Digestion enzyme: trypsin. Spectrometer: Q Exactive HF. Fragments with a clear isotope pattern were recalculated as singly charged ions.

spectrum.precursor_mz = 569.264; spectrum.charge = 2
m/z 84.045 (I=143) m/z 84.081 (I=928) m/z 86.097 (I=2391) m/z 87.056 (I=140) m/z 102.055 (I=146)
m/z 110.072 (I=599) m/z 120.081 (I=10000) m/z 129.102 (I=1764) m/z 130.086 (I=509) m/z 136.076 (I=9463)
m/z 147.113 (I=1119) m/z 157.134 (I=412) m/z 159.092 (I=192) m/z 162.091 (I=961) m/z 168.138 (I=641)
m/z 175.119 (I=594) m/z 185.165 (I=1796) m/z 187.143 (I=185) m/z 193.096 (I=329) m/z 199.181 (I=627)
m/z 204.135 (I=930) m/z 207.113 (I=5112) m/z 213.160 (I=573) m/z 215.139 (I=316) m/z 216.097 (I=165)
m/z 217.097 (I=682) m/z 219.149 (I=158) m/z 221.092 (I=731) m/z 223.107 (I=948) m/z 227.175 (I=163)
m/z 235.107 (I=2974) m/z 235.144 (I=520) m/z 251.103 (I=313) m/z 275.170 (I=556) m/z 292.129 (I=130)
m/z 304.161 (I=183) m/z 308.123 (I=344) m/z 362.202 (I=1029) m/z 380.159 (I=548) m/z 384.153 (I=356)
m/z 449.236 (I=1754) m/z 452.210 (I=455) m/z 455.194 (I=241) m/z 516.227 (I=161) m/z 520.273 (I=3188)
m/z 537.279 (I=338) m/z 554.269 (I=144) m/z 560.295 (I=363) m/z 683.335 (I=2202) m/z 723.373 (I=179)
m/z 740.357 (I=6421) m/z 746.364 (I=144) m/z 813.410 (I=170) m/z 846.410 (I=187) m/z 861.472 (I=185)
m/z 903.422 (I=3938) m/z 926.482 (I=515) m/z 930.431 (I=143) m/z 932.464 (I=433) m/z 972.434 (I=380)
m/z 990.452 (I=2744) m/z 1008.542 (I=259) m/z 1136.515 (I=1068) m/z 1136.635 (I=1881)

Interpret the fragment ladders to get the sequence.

The precursor m/z of 569.264 at charge 2+ translates to a neutral mass of 1136.513 Da.

y ladder as read from the C-terminus, with water plus a proton (19.018) as the base:
y1 147.113: +128.095 = K
y2 204.135: +57.022 = G
y3 275.170: +71.035 = A
y4 362.202: +87.032 = S
y5 449.236: +87.034 = S
y6 520.273: +71.037 = A
y7 683.335: +163.062 = Y
y8 740.357: +57.022 = G
y9 903.422: +163.065 = Y
y10 990.452: +87.030 = S
Step from the last y ion to MH+: 147.07 = F

b series | from N-terminus | start H+ (1.007):
b2 235.107: +234.100 = tentatively A + Y, or F + S, or H + P, order unknown
b4 455.194: +220.087 = tentatively G + Y, order unknown

The matched peptide is FSYGYASSAGK, calculated mass 1136.514 Da.

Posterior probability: 0.99
Annotated peaks: 120.081: imm. F | 136.076: imm. Y | 740.357: y_8 | 207.113: a_2 | 903.422: y_9 | 520.273: y_6 | 235.107: b_2 | 990.452: y_10 | 683.335: y_7 | 129.102: y_1-H2O | 449.236: y_5 | 147.113: y_1 | 362.202: y_4 | 223.107: internal SY-CO | 204.135: y_2 | 84.081: imm. K-NH3 | 221.092: internal YG | 217.097: b_2-H2O | 275.170: y_3 | 380.159: b_3-H2O | 130.086: y_1-NH3 | 452.210: y_9++ | 972.434: y_10-H2O | 384.153: internal YGY | 308.123: internal SYG | 193.096: internal YG-CO | 251.103: internal SY | 455.194: b_4 | 216.097: internal SAG | 292.129: internal GYA